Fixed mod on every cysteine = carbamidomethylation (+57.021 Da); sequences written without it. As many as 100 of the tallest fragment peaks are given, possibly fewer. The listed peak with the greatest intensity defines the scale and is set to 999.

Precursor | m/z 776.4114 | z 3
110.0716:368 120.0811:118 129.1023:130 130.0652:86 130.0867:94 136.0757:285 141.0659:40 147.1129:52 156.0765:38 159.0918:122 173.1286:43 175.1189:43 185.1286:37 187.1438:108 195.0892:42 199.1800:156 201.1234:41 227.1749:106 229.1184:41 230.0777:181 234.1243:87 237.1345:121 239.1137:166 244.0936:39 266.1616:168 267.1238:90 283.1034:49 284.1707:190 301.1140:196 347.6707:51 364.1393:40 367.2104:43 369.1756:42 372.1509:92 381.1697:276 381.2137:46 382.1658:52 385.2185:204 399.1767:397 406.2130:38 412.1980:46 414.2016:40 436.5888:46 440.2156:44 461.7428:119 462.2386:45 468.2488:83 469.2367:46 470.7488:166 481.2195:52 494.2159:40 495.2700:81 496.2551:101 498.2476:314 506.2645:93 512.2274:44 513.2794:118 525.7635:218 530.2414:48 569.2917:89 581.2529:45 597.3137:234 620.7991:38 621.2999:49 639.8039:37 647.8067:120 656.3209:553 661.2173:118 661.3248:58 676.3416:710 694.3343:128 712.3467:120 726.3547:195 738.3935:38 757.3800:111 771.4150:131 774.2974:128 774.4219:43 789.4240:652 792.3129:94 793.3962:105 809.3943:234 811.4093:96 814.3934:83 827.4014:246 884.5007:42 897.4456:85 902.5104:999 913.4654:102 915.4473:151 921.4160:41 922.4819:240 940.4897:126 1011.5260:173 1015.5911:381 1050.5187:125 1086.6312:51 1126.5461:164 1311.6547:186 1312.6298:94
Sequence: NFHVVETLADNAIIIYQTHK via the M+1 peak
Confidence: fairly confident
Alternatives: none found
Modified residues: none
Formula: C106H164N28O31
Monoisotopic mass: 2325.2117 Da
Explained intensity: 73%
Backbone bonds with an ion: 17 of 19
From protein: Ceramide transfer protein (CERT1, Q9Y5P4)
Protein's organism: Homo sapiens
Assignments: y7 = 902.5104 | y5 = 676.3416 | y6 = 789.4240 | b12++ = 656.3209 | b3 = 399.1767 | y8 = 1015.5911 | imm. H = 110.0716 | b4 = 498.2476 | imm. Y = 136.0757 | b3-H2O = 381.1697 | b7 = 827.4014 | b8-H2O = 922.4819 | b7-H2O = 809.3943 | b5 = 597.3137 | y3 = 385.2185 | int ADN = 301.1140 | b6 = 726.3547 | y2 = 284.1707 | int DN = 230.0777 | b9 = 1011.5260 | y2-H2O = 266.1616 | int TH = 239.1137 | b8++ = 470.7488 | b10 = 1126.5461 | int II-CO = 199.1800 | y6-H2O = 771.4150 | y1-H2O = 129.1023 | b8 = 940.4897 | int HV = 237.1345 | b12-NH3++ = 647.8067 | b8-H2O++ = 461.7428 | imm. F = 120.0811 | y4 = 513.2794 | int II = 227.1749 | y4-NH3 = 496.2551 | y1-NH3 = 130.0867 | b9++ = 506.2645 | int ADNA = 372.1509 | a2 = 234.1243 | y4-H2O = 495.2700 | b4-NH3 = 481.2195 | y1 = 147.1129 | y9 = 1086.6312 | b11++ isotope = 621.2999 | b8-NH3++ = 462.2386 | y3-H2O = 367.2104 | y7-H2O = 884.5007 | int VE = 229.1184 | int VE-CO = 201.1234 | b7++ = 414.2016 | b11++ = 620.7991 | int LA = 185.1286

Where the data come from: Source organism: Homo sapiens. Fragmentation: HCD.